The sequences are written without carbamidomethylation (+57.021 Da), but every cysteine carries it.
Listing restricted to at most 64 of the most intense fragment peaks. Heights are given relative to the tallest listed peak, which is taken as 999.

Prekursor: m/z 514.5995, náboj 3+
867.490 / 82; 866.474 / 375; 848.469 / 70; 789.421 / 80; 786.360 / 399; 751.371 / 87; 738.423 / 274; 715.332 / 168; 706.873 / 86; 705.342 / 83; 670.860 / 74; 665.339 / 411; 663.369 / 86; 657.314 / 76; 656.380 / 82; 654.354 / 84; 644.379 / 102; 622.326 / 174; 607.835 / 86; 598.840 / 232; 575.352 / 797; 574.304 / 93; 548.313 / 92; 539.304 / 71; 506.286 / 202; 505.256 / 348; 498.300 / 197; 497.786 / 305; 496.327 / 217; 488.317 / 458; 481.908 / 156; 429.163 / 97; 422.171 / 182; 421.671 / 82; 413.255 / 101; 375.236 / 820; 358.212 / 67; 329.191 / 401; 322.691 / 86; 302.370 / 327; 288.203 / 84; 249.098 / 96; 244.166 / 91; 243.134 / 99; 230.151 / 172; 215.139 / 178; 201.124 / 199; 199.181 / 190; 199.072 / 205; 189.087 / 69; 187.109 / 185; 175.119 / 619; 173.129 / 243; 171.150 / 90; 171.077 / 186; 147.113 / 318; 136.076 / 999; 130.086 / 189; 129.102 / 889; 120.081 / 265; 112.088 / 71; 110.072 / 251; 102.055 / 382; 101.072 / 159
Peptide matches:
1. ESETTKGAYSLSIR	near certain, 99%
Modifications: none; Elemental formula: C65H108N18O25; Theoretical neutral mass: 1540.7733 Da; Mass error: +2.2 ppm; Matched intensity: 52%; Cleavages seen: 11 of 13
Explained peaks:
* 175.119 = y(1)+
* 288.203 = y(2)+
* 375.236 = y(3)+
* 488.317 = y(4)+
* 575.352 = y(5)+
* 738.423 = y(6)+
* 866.474 = y(8)+
* 497.786 = y(9)++
* 548.313 = y(10)++
* 598.840 = y(11)++
* 706.873 = y(13)++
* 358.212 = y(3)-NH3+
* 848.469 = y(8)-H2O+
* 539.304 = y(10)-H2O++
* 654.354 = y(12)-H2O++
* 199.072 = b(2)-H2O+
* 429.163 = b(4)-H2O+
* 715.332 = b(7)-H2O+
* 786.360 = b(8)-H2O+
* 102.055 = a(1)+
* 189.087 = a(2)+
* 173.129 = internal-SL-CO
* 201.124 = internal-SL
* 230.151 = internal-TK
* 112.088 = immonium R-NH3
* 136.076 = immonium Y

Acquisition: The sample was prepared from Homo sapiens. Proteolytic enzyme: trypsin. Peptides were fragmented with HCD.